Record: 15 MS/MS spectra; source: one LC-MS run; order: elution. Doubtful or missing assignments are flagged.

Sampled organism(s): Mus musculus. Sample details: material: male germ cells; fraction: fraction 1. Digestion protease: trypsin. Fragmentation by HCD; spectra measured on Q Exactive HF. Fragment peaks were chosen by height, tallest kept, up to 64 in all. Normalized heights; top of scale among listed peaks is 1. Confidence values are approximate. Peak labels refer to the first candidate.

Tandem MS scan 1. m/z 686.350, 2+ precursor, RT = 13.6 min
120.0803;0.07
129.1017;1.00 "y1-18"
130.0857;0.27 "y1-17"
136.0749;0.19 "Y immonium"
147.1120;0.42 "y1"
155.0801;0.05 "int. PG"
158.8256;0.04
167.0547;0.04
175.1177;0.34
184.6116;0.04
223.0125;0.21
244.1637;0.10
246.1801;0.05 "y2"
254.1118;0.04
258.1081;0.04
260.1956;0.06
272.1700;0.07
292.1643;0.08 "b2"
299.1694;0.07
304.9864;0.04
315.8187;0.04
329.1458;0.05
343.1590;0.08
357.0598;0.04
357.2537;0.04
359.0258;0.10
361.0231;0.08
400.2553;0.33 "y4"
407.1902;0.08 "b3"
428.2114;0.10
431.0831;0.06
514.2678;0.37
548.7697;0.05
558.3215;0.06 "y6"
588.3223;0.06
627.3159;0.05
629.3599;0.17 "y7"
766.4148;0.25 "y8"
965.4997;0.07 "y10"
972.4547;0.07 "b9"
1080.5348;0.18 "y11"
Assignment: YKDAQHASAPGVK - 0.99
Mods: none
Theoretical neutral mass: 1370.6943 Da
Bond coverage: 8 of 12
From protein: RNA-binding protein 28 (Rbm28, Q8CGC6)

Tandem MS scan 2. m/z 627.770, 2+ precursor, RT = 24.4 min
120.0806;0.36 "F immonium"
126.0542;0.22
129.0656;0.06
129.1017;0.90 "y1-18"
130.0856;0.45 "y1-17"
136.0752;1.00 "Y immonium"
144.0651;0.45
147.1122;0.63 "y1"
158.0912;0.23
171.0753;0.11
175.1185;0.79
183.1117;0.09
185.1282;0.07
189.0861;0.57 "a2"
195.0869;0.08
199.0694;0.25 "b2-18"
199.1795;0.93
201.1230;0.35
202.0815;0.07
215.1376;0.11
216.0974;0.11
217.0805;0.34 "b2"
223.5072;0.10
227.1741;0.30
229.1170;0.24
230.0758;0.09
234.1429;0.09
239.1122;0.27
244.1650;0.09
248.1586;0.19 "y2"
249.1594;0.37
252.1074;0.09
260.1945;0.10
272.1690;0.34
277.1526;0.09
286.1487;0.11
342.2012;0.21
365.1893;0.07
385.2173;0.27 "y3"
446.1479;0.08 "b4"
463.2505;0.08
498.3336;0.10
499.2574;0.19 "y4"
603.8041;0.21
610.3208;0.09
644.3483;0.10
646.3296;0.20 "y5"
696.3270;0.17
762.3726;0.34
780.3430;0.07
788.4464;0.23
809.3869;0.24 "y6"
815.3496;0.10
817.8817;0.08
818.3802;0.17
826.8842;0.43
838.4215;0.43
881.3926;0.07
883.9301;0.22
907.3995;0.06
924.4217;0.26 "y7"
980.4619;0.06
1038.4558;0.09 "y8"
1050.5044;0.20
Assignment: DTNDYFNHTK - 0.99
Mods: none
Theoretical neutral mass: 1253.5313 Da
Bond coverage: 8 of 9
From protein: tRNA (32-2'-O)-methyltransferase regulator THADA (Thada, A8C756)

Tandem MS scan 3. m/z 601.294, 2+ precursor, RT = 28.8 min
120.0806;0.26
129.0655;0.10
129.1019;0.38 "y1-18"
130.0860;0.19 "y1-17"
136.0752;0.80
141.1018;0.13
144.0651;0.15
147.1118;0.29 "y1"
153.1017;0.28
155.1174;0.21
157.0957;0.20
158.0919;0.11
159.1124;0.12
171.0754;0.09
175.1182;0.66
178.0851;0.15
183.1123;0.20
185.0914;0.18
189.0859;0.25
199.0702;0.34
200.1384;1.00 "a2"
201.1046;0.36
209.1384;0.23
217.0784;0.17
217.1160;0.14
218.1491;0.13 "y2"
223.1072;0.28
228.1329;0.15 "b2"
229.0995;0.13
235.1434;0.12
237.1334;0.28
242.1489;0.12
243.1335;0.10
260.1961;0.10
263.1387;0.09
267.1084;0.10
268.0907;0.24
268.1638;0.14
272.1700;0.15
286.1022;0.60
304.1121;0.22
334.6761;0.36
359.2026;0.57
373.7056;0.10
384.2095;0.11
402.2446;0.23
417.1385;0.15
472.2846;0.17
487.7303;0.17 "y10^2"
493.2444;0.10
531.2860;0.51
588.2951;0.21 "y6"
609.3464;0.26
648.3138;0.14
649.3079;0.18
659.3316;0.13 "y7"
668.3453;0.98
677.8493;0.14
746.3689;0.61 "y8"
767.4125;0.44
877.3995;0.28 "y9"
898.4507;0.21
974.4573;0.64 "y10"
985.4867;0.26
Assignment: NIPMSAGPSEAK - 0.99
Mods: none
Theoretical neutral mass: 1200.5809 Da
Bond coverage: 7 of 11
From protein: Phosphatidylinositol 3,4,5-trisphosphate 5-phosphatase 1 (Inpp5d, Q9ES52)
Probable second peptide in the scan: DTSMVHELNR, 2+, precursor 601.28. Ions: y1 175.1182, b2 217.0784, b3 304.1121, y3 402.2446, y4 531.2860, y5 668.3453, y6 767.4125, y7 898.4507, y8 985.4867

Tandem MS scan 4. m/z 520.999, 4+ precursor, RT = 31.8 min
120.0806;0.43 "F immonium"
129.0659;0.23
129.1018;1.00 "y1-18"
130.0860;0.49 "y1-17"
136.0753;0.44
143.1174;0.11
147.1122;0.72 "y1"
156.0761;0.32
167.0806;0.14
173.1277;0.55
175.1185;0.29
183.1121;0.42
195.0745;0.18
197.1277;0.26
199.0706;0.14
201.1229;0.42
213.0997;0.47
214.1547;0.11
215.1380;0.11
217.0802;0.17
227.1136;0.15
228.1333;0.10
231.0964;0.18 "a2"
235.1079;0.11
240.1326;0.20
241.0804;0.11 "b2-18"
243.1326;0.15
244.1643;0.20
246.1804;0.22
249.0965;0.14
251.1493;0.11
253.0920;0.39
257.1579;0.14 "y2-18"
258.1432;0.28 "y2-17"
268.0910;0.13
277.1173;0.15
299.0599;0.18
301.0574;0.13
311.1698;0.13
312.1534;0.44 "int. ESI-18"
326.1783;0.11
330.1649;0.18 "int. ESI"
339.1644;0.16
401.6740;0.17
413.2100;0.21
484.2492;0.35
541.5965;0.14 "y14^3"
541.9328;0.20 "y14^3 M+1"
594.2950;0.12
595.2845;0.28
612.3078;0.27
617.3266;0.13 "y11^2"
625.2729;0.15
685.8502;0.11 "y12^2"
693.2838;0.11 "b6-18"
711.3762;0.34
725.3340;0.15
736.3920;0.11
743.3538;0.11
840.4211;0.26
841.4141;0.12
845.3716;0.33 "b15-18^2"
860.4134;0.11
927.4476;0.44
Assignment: EESIHDHAMERPAFGVQK - 0.90
Mods: none
Theoretical neutral mass: 2079.9796 Da
Bond coverage: 4 of 17
From protein: RNA binding motif protein 6 (Rbm6, S4R1W5)

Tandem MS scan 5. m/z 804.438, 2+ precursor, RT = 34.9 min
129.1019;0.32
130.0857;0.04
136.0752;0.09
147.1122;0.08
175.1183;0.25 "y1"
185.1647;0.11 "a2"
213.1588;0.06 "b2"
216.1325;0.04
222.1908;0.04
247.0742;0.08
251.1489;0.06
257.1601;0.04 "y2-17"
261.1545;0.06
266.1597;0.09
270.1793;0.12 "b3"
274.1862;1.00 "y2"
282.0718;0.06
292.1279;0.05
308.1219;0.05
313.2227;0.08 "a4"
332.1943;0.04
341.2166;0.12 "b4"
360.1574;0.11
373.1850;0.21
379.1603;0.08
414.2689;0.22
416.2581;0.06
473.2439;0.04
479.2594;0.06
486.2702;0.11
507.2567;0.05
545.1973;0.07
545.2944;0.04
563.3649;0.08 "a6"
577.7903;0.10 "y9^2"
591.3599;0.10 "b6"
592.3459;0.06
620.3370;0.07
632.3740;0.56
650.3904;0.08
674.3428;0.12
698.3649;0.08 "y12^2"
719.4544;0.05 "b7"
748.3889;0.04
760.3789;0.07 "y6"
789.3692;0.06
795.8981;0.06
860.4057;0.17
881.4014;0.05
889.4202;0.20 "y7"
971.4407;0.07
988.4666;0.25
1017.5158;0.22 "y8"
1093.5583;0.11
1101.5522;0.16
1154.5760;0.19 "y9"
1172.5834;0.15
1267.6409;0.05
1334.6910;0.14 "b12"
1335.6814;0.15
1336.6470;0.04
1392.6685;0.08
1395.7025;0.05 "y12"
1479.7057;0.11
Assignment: LVGALHKEEELDVR - 0.99
Mods: none
Theoretical neutral mass: 1606.8679 Da
Bond coverage: 9 of 13
From protein: Nanos homolog 3 (Nanos3, P60324)

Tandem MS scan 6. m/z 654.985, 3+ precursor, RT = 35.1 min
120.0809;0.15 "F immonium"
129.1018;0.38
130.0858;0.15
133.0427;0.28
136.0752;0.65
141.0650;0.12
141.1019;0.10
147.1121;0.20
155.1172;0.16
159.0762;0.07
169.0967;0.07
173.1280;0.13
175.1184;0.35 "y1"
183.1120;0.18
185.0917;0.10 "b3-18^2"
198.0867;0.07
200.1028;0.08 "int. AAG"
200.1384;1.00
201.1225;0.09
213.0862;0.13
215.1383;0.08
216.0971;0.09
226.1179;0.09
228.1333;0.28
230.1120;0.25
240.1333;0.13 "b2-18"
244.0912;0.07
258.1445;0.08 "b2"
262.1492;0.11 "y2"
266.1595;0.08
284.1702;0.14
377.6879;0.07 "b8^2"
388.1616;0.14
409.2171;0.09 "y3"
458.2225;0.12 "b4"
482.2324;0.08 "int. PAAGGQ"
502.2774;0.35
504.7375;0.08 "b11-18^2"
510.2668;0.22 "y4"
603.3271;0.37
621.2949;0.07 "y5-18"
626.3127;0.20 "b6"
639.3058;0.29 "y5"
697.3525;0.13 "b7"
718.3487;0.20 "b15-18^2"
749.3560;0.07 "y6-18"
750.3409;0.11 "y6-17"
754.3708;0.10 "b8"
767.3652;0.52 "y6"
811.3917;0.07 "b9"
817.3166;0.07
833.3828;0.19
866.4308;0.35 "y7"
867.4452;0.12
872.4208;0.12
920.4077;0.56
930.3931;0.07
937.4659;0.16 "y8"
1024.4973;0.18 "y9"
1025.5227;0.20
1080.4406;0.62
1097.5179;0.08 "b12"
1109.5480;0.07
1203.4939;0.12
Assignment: KEEAPAAGGQSAVQETFSR - 0.99
Mods: none
Theoretical neutral mass: 1961.9443 Da
Bond coverage: 15 of 18
From protein: PR domain zinc finger protein 2 (Prdm2, A2A7B5)
Probable second peptide in the scan: NLC[+57.0215]SDDTPMVR, 2+, precursor 654.29. Ions: b2 228.1333, b3 388.1616, y4 502.2774, y5 603.3271, y7 833.3828, y8 920.4077, y9 1080.4406

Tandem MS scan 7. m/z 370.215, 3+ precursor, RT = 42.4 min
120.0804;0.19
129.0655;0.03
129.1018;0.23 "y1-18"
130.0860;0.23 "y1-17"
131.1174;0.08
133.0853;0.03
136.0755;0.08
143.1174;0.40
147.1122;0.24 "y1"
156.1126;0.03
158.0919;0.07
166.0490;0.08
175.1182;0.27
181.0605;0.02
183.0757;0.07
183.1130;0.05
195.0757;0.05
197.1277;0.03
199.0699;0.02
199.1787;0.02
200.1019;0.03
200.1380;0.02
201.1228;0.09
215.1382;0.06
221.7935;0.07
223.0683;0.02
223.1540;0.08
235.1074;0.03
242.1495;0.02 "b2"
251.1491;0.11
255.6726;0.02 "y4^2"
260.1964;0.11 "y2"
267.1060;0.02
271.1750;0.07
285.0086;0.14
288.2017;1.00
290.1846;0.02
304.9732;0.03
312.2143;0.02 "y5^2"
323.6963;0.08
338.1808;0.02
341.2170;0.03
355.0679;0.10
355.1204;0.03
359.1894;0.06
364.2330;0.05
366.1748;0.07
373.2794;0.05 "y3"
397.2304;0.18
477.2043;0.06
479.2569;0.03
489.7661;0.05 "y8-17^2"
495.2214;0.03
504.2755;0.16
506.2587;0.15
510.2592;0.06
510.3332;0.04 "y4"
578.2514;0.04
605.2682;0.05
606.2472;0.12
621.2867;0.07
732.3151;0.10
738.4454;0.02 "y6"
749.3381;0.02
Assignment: LQEDLHILK - 0.90
Mods: none
Theoretical neutral mass: 1107.6288 Da
Bond coverage: 7 of 8
From protein: NFX1-type zinc finger-containing protein 1 (Znfx1, Q8R151)

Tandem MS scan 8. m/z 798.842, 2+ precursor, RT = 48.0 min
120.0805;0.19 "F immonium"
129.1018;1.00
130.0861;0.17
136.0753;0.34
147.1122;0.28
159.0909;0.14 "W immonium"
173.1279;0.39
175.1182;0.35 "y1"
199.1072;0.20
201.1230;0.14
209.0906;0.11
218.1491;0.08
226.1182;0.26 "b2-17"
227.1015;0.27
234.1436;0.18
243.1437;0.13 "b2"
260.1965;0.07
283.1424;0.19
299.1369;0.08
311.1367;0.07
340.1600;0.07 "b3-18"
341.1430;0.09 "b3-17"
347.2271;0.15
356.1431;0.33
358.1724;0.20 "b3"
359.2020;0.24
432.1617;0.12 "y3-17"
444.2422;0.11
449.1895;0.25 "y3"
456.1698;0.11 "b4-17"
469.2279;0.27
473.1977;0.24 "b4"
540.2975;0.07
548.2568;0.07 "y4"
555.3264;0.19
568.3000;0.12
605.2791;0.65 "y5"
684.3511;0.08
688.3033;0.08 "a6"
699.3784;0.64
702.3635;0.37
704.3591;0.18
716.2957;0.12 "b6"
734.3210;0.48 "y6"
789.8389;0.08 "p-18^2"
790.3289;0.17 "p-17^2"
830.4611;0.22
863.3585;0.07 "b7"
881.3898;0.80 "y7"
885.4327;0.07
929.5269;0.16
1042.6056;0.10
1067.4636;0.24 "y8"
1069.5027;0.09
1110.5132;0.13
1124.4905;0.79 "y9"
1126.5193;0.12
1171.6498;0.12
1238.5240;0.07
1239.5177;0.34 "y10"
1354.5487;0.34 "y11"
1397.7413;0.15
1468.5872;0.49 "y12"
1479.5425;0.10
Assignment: KNDDGWFEGVC[+57.0215]NR - 0.99
Mods: carbamidomethylation on C11
Theoretical neutral mass: 1595.6787 Da
Bond coverage: 11 of 12
Probable second peptide in the scan: TVPEELVKPEELSK, 2+, precursor 799.43. Ions: y1 147.1122, b2 201.1230, y2 234.1436, y3 347.2271, y6 702.3635, y7 830.4611, y8 929.5269, y9 1042.6056, y10 1171.6498, y12 1397.7413

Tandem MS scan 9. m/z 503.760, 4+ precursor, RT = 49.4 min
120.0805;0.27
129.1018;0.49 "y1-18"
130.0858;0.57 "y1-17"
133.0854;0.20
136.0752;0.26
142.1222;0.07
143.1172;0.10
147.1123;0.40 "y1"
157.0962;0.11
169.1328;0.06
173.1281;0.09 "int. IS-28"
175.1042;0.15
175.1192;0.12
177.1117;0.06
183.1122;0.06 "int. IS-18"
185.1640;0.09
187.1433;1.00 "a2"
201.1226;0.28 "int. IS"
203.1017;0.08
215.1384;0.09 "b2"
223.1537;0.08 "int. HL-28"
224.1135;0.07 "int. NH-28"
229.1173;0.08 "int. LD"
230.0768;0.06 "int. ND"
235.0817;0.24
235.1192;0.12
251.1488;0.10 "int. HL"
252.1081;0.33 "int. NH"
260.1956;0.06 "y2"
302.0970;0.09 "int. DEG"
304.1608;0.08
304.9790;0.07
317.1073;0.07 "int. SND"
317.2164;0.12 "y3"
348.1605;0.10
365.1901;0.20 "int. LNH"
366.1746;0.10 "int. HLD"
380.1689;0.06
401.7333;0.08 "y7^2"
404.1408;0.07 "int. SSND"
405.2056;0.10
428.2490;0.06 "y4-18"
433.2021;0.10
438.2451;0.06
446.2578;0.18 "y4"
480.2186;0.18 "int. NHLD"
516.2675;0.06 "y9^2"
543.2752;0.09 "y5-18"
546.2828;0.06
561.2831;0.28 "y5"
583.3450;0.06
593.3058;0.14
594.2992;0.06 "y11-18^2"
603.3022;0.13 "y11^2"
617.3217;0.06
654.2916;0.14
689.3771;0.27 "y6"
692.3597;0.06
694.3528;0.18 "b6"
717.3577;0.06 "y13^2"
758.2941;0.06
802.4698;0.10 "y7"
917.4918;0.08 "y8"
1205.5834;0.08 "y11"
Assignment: TLNHLDISSNDLKDEGLK - 0.99
Mods: none
Theoretical neutral mass: 2011.0222 Da
Bond coverage: 13 of 17
From protein: NACHT, LRR and PYD domains-containing protein 4C (Nlrp4c, Q3TKR3)

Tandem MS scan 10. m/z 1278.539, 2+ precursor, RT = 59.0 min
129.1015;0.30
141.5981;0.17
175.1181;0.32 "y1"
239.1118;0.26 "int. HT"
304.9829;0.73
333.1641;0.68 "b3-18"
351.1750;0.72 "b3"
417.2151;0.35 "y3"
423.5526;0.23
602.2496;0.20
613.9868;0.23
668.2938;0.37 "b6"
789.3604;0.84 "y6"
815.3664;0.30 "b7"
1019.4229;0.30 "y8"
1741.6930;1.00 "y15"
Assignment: NVHTTDFPGNYAGYDDAWDQNR - 0.90
Mods: none
Theoretical neutral mass: 2555.0738 Da
Bond coverage: 7 of 21
From protein: DNA-directed RNA polymerases I and III subunit RPAC1 (Polr1c, P52432)

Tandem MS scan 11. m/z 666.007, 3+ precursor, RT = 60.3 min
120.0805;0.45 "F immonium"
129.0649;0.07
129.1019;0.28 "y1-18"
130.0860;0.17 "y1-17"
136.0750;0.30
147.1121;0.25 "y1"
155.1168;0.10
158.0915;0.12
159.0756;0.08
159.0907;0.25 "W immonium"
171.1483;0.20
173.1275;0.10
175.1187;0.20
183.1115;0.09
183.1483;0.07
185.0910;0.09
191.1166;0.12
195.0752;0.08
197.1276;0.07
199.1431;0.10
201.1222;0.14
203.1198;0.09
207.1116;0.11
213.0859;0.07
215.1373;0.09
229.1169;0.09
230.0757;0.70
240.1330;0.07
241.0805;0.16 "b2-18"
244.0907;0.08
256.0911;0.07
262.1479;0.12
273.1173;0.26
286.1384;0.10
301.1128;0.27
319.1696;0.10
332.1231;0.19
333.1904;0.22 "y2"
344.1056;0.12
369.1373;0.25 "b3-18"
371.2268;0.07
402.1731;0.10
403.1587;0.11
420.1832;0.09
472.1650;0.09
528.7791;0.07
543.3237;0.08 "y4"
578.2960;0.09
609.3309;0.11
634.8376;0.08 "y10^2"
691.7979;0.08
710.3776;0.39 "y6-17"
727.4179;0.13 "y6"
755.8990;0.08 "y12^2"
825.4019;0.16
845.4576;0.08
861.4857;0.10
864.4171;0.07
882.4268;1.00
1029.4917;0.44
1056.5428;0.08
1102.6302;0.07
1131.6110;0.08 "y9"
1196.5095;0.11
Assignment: EEQVLEHFKEPSPIWK - 0.90
Mods: none
Theoretical neutral mass: 1995.0102 Da
Bond coverage: 7 of 15
From protein: Glutamine-dependent NAD(+) synthetase (Nadsyn1, Q711T7)

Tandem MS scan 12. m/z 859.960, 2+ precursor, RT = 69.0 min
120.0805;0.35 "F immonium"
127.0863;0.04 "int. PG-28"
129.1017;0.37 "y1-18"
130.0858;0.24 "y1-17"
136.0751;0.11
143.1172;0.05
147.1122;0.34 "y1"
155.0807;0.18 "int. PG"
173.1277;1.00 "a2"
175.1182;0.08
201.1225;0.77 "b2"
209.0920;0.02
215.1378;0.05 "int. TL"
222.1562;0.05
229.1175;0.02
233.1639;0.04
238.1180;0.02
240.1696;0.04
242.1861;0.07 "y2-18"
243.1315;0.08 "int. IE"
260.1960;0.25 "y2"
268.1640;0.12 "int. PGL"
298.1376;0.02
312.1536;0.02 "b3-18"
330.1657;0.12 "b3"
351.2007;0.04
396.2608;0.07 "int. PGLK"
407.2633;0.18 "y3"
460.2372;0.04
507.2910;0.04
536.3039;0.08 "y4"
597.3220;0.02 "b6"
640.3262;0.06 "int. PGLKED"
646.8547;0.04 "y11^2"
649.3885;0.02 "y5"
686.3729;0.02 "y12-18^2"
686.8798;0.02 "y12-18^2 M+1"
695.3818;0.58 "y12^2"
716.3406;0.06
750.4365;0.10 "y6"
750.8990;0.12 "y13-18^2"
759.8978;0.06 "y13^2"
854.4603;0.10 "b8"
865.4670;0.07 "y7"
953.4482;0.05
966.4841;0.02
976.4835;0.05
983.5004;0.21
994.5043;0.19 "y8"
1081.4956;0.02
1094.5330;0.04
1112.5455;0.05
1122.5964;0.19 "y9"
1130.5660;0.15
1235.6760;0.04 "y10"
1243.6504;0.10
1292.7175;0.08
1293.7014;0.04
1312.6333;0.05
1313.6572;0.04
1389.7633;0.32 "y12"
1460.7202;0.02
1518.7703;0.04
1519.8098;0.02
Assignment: SIEPGLKEDTLEFLK - 0.99
Mods: none
Theoretical neutral mass: 1717.9138 Da
Bond coverage: 13 of 14
From protein: Condensin complex subunit 1 (Ncapd2, Q8K2Z4)

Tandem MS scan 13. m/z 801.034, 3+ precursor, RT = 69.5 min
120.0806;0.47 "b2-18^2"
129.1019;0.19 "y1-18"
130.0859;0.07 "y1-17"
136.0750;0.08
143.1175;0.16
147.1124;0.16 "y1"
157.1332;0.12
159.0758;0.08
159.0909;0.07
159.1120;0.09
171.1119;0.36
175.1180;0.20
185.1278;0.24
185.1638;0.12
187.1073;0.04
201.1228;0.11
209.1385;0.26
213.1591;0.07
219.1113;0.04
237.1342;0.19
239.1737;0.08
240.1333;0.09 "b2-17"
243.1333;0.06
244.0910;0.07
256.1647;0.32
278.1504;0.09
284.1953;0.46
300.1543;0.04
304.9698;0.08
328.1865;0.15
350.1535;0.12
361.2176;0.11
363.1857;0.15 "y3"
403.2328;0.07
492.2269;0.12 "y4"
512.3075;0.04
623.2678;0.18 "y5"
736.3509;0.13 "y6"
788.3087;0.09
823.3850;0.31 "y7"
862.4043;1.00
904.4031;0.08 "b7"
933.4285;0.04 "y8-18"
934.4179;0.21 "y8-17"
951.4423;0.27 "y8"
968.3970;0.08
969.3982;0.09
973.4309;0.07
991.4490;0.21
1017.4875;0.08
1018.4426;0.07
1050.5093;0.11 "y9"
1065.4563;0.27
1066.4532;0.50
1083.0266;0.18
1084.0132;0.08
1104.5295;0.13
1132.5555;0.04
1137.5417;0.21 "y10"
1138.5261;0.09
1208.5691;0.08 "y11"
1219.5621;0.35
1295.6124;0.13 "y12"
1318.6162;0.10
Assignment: QKEENFQMASASVQSLMESEK - 0.99
Mods: none
Theoretical neutral mass: 2400.0937 Da
Bond coverage: 12 of 20
From protein: Testis expressed gene 16 (Tex16, F6Z198)
Probable second peptide in the scan: AVLVDLEPGTMDSVR, 2+, precursor 801.41. Ions: b2 171.1119, y1 175.1180, b3 284.1953, y3 361.2176, y8 862.4043, y9 991.4490, y10 1104.5295, y11 1219.5621

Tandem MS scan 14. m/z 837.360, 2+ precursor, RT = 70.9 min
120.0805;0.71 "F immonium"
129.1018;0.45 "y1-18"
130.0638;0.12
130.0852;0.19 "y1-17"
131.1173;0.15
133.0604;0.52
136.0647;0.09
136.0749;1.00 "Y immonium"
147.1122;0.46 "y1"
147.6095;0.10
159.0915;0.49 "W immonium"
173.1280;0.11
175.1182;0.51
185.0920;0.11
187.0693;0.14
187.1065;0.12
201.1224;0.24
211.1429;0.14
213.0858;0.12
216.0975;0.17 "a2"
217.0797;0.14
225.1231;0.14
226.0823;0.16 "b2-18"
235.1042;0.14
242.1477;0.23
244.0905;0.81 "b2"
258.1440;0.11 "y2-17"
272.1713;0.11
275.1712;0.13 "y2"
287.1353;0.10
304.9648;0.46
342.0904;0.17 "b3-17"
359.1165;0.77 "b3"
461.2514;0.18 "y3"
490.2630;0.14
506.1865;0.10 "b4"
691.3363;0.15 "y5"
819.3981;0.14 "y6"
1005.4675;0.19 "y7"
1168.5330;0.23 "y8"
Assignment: DQDFYWQTEWQK - 0.99
Mods: none
Theoretical neutral mass: 1672.7158 Da
Bond coverage: 9 of 11
From protein: NADPH-dependent diflavin oxidoreductase 1 (Ndor1, A2AI05)

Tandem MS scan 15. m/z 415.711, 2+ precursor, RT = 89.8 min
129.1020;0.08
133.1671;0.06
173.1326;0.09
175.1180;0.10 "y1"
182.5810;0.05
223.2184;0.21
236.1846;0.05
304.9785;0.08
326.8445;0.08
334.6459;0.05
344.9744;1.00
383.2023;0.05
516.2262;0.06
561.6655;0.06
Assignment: KGPEM[+15.9949]PR - 0.60